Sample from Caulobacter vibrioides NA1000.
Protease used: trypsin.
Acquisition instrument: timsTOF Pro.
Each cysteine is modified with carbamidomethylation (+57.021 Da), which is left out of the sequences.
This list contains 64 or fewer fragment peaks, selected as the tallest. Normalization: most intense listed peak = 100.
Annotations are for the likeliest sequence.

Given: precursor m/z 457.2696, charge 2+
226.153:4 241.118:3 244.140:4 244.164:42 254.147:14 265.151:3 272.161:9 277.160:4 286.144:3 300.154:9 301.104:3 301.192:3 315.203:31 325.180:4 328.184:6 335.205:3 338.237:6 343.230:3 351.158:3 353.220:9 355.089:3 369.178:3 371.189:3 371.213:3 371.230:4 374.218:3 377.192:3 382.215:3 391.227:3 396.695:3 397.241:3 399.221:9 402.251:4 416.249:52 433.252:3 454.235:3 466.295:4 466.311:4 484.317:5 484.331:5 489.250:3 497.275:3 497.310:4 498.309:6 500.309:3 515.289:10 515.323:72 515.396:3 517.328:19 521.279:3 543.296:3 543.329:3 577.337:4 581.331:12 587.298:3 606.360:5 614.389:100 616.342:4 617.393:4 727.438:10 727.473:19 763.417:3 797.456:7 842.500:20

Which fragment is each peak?
y2-18 226.153
y2 244.164
a3 272.161
b3 300.154
y3 315.203
int(DLV) 328.184
a4 371.230
b4 399.221
y4 416.249
y5-18 497.310
y5 515.323
b6-18 581.331
y6 614.389
y7 727.473
y8 842.500

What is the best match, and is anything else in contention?
ADLVVTAPK (prob. 0.99)